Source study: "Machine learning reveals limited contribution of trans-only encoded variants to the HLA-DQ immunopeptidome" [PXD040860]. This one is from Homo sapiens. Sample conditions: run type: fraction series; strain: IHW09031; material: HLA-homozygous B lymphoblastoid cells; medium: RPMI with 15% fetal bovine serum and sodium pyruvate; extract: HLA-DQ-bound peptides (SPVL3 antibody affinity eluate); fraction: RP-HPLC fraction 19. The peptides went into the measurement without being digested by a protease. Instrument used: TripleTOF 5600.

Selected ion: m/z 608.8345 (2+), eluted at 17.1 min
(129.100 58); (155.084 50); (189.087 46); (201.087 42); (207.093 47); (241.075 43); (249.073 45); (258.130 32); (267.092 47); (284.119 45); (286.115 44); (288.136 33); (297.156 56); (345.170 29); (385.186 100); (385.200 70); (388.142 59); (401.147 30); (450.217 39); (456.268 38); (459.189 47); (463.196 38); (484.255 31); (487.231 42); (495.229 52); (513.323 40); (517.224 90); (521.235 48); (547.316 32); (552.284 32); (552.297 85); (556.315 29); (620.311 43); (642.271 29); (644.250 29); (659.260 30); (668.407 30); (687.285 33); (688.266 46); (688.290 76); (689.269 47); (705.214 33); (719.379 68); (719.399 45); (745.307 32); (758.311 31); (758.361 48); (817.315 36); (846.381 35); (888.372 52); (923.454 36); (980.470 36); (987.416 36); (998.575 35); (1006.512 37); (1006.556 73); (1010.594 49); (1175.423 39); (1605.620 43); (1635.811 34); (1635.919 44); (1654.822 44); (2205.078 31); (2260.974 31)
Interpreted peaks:
mz,ion
189.09,y2-H2O+
207.09,y2+
450.22,y4+
547.32,b11-H2O++
552.30,y11++
556.32,b11++
620.31,y6+
719.40,y7+
1006.51,y10+
1010.59,b10+
Likeliest peptide: IPGMVVVADKTS
Confidence: 0.99
Elemental formula: C53H93N13O17S
Explained intensity: 16%
Cleavages seen: 7 of 11
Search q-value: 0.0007
Protein match: Putative phospholipase B-like 2 (PLBD2, Q8NHP8)
Position in protein: 404-415
Neutral mass: 1215.654 Da
Order not shown by the fragments: G3-V5, V7-A8, D9-K10